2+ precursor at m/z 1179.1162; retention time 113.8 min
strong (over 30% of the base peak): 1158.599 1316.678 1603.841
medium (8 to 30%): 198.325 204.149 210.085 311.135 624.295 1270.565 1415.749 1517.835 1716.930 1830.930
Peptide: QAAGAELLSTVSAGPSSVVSLQER (toss-up)
Marked peaks: 311.135 is b4-NH3, 624.295 is b7-NH3, 1158.599 is y11, 1316.678 is y13, 1415.749 is y14, 1603.841 is y16, 1716.930 is y17

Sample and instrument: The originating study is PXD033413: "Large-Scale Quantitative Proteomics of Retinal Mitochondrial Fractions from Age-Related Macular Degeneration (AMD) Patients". In terms of species, the sample is from Homo sapiens. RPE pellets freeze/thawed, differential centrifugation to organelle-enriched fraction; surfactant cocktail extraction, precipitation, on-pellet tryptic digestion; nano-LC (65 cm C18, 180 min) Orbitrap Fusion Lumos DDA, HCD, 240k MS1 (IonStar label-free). Sample details: material: retinal pigment epithelium, organelle-enriched fraction; clinical group: early AMD (Minnesota Grading System stage 2). For digestion, trypsin was used. The experiment used Orbitrap Fusion Lumos as its mass spectrometer.